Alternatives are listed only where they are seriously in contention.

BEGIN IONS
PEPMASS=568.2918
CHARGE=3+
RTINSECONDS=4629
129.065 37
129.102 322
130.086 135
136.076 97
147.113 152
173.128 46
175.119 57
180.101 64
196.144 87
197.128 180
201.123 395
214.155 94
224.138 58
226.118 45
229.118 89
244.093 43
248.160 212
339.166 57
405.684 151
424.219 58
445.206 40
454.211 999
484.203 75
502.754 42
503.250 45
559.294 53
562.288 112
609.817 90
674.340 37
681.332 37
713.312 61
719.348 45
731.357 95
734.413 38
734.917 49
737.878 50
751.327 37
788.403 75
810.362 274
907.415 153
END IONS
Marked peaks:
147.113,y1 +K
248.160,y2 +T
502.754,y9^2
559.294,y10^2 +L
609.817,y11^2 +T
674.340,y12^2 +E
731.357,y13^2 +N
129.102,y1-18
130.086,y1-17
180.101,y3-18^2
224.138,b2-18
339.166,b3-17
719.348,b13-18^2
214.155,a2
562.288,p-18^3
Hits:
1) QLNETLAAREEAETK (very high, 99%)
Theoretical neutral mass: 1701.8533 Da; Precursor error: +0.1 ppm; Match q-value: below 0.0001; Protein match: Tropomyosin (TRIADDRAFT_60383, B3S827); Neutral mass: 1701.854 Da; Order taken from the database: Q1-L2, A7-E13

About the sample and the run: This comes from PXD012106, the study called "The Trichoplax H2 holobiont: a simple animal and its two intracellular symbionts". Species sampled: Trichoplax sp. H2. Sample details: material: whole animals. For digestion, trypsin was used. Note that the data were acquired on Q Exactive with HCD fragmentation.